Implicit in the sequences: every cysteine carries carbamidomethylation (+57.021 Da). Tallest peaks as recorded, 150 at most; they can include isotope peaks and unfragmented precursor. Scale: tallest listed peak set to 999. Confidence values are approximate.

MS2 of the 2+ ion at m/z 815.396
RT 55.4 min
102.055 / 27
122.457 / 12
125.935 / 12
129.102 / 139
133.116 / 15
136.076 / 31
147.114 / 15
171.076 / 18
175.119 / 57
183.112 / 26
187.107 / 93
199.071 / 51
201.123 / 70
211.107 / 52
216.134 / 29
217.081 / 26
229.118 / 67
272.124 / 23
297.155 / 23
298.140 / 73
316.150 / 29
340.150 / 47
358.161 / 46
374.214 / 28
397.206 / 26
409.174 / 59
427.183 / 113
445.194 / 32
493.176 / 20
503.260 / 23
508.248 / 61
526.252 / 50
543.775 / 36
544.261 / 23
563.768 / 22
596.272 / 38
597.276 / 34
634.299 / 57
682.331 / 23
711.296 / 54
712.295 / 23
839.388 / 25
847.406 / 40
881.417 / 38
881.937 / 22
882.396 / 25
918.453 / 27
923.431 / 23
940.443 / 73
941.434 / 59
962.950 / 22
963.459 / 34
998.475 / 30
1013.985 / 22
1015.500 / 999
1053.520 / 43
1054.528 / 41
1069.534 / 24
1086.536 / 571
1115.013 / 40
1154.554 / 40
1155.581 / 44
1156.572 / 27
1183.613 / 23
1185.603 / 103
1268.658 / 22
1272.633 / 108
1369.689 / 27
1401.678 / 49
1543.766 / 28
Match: EVESVAPANVMEQAR (secure)
Modifications: none
Matched intensity: 69%
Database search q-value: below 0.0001
Matched peaks: [(102.055, "a1"), (175.119, "y1"), (187.107, "internal SV"), (199.071, "internal ES-H2O"), (201.123, "a2"), (211.107, "b2-H2O"), (217.081, "internal ES"), (229.118, "b2"), (298.140, "internal VES-H2O"), (316.150, "internal VES"), (340.150, "b3-H2O"), (358.161, "b3"), (374.214, "y3"), (427.183, "b4-H2O"), (445.194, "b4"), (503.260, "y4"), (508.248, "y9++"), (526.252, "b5-H2O"), (543.775, "y10++"), (544.261, "b5"), (634.299, "y5"), (847.406, "y7"), (918.453, "y8"), (998.475, "y9-NH3"), (1015.500, "y9"), (1086.536, "y10"), (1185.603, "y11"), (1272.633, "y12"), (1401.678, "y13")]

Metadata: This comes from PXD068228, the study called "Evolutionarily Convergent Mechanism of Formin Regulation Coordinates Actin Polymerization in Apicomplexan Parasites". Sample from Toxoplasma gondii ME49. Recorded for this sample: strain: ME49; extract: in-gel tryptic digest. Proteins were digested with trypsin. Recorded on Orbitrap Eclipse.